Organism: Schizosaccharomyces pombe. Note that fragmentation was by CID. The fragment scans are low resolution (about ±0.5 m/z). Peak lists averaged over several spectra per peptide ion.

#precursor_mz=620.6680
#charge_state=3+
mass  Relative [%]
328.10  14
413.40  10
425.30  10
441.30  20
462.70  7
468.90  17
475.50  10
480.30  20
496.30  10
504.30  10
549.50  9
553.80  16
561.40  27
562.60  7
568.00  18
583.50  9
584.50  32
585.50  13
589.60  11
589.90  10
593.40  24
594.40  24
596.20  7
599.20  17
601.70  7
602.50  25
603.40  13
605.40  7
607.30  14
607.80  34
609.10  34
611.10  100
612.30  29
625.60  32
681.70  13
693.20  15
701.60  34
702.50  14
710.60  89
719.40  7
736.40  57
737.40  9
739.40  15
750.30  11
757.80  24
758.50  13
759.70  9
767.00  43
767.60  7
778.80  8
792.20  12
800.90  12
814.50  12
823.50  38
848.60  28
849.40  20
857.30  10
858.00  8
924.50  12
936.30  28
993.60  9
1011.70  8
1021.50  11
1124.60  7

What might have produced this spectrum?
VDIIGLQNASLNM[+15.9949]QSLK, probability 0.99

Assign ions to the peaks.
y6+ 736.40 | y7++ 425.30 | y8+ 936.30 | y8++ 468.90 | y9++ 504.30 | y10++ 561.40 | y11++ 625.60 | y12++ 681.70 | y13++ 710.60 | y14++ 767.00 | y15++ 823.50 | b3+ 328.10 | b4+ 441.30 | b7+ 739.40 | b9+ 924.50 | b9++ 462.70 | b10+ 1011.70 | b11+ 1124.60 | b13++ 693.20 | b15++ 800.90 | b16++ 857.30 | y5-NH3+ 605.40 | y6-NH3+ 719.40 | b5-H2O+ 480.30 | b6-H2O+ 593.40 | b16-H2O++ 848.60 | b12-H2O++ or b6+ 611.10 | y6+ iso1 737.40

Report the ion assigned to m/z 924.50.
The peak at m/z 924.50 comes from b9+, that is, the first 9 residues (VDIIGLQNA), charge 1+.

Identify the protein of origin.
Intracellular protein transport protein uso1 (uso1, Q09857), residues 989 to 1005.